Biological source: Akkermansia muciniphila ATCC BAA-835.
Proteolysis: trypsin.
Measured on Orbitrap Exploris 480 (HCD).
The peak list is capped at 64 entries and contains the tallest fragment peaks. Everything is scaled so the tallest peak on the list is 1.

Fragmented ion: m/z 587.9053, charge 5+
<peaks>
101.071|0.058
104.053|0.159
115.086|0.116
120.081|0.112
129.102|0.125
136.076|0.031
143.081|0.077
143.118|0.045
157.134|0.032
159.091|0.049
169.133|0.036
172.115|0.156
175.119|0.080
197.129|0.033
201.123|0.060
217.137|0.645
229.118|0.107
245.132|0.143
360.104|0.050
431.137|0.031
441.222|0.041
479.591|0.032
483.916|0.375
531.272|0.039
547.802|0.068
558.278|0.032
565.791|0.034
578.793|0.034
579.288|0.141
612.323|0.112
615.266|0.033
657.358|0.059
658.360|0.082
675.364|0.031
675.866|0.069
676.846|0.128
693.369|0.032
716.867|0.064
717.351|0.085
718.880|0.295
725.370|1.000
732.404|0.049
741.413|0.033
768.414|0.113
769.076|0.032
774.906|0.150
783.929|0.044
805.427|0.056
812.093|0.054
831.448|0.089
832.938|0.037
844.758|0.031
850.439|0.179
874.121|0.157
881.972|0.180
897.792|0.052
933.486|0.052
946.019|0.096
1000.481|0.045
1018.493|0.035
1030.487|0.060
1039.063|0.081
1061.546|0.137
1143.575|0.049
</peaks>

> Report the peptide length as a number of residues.
Peptide length = 25 residues.

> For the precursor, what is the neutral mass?
2934.490 Da, found by subtracting 1.00728 from the m/z and multiplying the difference by 5.

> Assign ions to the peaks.
175.119 [y1+], 547.802 [y9++], 612.323 [y10++], 676.846 [y11++], 725.370 [y12++], 483.916 [y12+++], 774.906 [y13++], 831.448 [y14++], 881.972 [y15++], 946.019 [y16++], 1039.063 [y17++], 769.076 [y19+++], 812.093 [y20+++], 850.439 [y21+++], 874.121 [y22+++], 897.792 [y23+++], 245.132 [b2+], 217.137 [a2+], 115.086 [internal AA-CO], 143.081 [internal AA], 169.133 [internal VP-CO], 197.129 [internal VP], 201.123 [internal DI-CO], 229.118 [internal DI], 360.104 [internal DED], 104.053 [imm. M], 120.081 [imm. F], 159.091 [imm. W]

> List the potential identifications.
MIAADEDIWKTLVPEEAHRSALHFR
Confidence in the match: 0.99

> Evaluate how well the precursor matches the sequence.
Calc. m/z 587.9035, error +3.1 ppm.